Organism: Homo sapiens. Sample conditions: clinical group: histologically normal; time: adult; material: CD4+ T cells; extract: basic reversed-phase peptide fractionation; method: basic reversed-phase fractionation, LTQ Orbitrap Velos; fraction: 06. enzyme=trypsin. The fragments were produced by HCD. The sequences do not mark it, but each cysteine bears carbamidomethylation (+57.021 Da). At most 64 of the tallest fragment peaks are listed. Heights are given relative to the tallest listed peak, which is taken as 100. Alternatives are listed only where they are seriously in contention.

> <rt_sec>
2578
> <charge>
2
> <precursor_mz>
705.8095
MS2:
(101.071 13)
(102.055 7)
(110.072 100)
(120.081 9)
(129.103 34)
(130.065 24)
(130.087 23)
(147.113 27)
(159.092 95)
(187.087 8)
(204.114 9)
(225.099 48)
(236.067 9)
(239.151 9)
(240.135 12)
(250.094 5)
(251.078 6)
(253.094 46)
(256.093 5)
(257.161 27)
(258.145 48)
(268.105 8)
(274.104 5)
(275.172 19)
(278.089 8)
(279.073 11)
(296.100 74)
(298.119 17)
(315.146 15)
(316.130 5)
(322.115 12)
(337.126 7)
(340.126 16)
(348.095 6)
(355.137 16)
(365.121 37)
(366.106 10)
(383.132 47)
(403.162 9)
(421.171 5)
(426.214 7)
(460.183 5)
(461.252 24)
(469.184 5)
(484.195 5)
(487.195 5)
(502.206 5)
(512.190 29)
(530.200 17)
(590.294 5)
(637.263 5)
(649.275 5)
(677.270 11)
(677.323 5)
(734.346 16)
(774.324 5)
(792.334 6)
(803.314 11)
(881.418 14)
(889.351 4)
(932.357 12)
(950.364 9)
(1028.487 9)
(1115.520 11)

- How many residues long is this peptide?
  Residue count: 11.

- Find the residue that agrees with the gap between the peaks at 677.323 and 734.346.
  The observed gap, 57.023, agrees with the residue mass of glycine (G), 57.021.

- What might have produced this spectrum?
  (+43.01)-DHSFFGSEWQK, probability 99%

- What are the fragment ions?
  147.113 (y1), 275.172 (y2), 461.252 (y3), 590.294 (y4), 677.323 (y5), 734.346 (y6), 881.418 (y7), 1028.487 (y8), 1115.520 (y9), 296.100 (b2), 383.132 (b3), 530.200 (b4), 677.270 (b5), 950.364 (b8), 129.103 (y1-H2O), 130.087 (y1-NH3), 257.161 (y2-H2O), 258.145 (y2-NH3), 278.089 (b2-H2O), 365.121 (b3-H2O), 512.190 (b4-H2O), 803.314 (b7-H2O), 932.357 (b8-H2O), 268.105 (a2), 355.137 (a3), 502.206 (a4), 649.275 (a5), 225.099 (internal HS), 256.093 (internal GSE-H2O), 274.104 (internal GSE), 298.119 (internal EW-H2O), 315.146 (internal WQ), 316.130 (internal EW), 403.162 (internal SEW), 421.171 (internal FGSE), 460.183 (internal GSEW), 101.071 (imm(Q)), 102.055 (imm(E)), 110.072 (imm(H)), 120.081 (imm(F)), 159.092 (imm(W))

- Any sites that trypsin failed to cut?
  Missed cleavages: none.

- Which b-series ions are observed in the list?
  b2, b3, b4, b5 and b8.